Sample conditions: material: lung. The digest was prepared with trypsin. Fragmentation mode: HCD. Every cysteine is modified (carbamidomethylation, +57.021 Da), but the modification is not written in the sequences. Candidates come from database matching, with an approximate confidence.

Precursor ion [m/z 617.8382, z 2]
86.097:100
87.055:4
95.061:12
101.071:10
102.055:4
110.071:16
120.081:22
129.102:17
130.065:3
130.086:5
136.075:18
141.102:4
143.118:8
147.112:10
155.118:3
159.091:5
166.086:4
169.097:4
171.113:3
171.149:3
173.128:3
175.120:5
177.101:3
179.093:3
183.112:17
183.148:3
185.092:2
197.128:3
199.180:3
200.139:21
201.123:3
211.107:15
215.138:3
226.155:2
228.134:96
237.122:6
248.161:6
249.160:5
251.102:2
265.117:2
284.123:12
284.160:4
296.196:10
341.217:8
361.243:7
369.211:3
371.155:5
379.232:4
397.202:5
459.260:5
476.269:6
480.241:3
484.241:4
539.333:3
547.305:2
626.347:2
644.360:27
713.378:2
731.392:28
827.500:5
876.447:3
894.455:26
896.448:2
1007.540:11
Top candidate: LNIYSPADLTK
ID confidence: almost certain, 99%
Modifications: none
Chemical formula: C56H91N13O18
Calculated mass: 1233.6605 Da
Precursor error: +1.1 ppm
Matched intensity: 70%
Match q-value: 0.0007
Order not shown by the fragments: L1-N2
What each peak is: immonium L/I 86.097 | b2 228.134 | y7 731.392 | y6 644.360 | y8 894.455 | a2 200.139 | immonium Y 136.075 | y1-H2O 129.102 | b2-NH3 211.107 | int PAD 284.123 | y9 1007.540 | y1 147.112 | b3 341.217 | y3 361.243 | y4 476.269 | y2 248.161 | y1-NH3 130.086 | int SPAD 371.155 | int PA-CO 141.102 | immonium N 87.055 | int PA 169.097 | y8-H2O 876.447 | int LT 215.138 | int LT-H2O 197.128 | y5 547.305 | y7-H2O 713.378 | int SP 185.092 | y6-H2O 626.347 | int YS 251.102